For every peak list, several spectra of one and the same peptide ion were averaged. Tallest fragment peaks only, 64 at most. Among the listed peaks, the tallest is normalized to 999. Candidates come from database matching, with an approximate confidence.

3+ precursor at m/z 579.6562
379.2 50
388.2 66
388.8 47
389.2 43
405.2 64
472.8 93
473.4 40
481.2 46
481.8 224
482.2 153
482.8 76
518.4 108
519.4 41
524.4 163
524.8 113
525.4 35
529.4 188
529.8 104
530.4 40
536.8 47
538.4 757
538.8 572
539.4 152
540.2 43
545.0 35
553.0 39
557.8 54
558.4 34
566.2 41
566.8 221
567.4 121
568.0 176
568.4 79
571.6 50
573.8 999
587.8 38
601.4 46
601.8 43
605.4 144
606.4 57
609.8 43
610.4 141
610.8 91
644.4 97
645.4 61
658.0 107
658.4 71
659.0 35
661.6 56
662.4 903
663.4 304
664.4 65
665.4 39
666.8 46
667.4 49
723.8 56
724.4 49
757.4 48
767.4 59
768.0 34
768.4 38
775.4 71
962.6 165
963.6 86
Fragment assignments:
| m/z | ion |
|---|---|
| 518.4 | y(5)+ |
| 605.4 | y(6)+ |
| 662.4 | y(7)+ |
| 775.4 | y(8)+ |
| 962.6 | b(9)+ |
| 481.8 | b(9)++ |
| 538.4 | b(10)++ |
| 566.8 | b(11)++ |
| 610.4 | b(12)++ |
| 644.4 | y(7)-H2O+ |
| 472.8 | b(9)-H2O++ |
| 529.4 | b(10)-H2O++ |
| 524.4 | a(5)+ |
| 658.0 | y(13)++ or b(13)-H2O++ |
| 573.8 | p-H2O+++ |
| 519.4 | y(5)+ isotope |
| 606.4 | y(6)+ isotope |
| 663.4 | y(7)+ isotope |
| 963.6 | b(9)+ isotope |
Best hit: AITHELPSLLGSINSGK
Reliability: very high
Other contenders: none
Elemental formula: C76H129N21O25 | Intensity explained: 60% | Backbone bonds with an ion: 4 of 16

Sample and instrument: Organism of origin: Danio rerio. Fragmented by CID. Fragments were measured at unit resolution, so match them within 0.5 m/z.